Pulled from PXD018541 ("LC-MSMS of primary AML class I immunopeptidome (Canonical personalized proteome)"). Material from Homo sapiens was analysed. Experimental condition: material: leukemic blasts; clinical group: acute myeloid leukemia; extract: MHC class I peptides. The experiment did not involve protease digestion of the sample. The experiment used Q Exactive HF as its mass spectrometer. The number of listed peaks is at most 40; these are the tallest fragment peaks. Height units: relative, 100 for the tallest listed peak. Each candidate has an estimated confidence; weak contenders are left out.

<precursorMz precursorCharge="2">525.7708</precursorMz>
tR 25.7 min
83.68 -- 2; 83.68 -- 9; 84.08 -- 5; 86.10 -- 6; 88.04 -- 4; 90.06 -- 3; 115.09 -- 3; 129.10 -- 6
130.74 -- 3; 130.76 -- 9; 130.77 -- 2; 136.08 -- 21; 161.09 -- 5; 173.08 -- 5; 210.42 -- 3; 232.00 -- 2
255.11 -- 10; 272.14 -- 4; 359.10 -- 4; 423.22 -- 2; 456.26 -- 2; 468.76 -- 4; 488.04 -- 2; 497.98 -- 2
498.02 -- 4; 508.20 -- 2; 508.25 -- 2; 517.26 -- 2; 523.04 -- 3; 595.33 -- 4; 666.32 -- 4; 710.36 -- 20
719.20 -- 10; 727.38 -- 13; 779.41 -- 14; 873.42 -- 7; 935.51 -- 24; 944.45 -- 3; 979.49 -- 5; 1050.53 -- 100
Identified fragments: immonium L/I at 86.10 | a1 at 88.04 | y1 at 90.06 | immonium Y at 136.08 | y2 at 161.09 | b2-NH3 at 255.11 | b2 at 272.14 | b4 at 456.26 | parent-NH3^2 at 517.26 | b5-NH3 at 595.33 | y6 at 666.32 | b6-NH3 at 710.36 | b6 at 727.38 | y7 at 779.41 | b7-NH3 at 873.42 | y8 at 935.51 | b8-NH3 at 944.45 | parent at 1050.53
Ranked matches:
1. DRLARDYAA | 0.99
Modifications: none
Elemental formula: C44H71N15O15
Calculated mass: 1049.5254 Da
Cleavages seen: 7 of 8
Taxon: Homo sapiens
Residues whose order the peaks leave open: R5-D6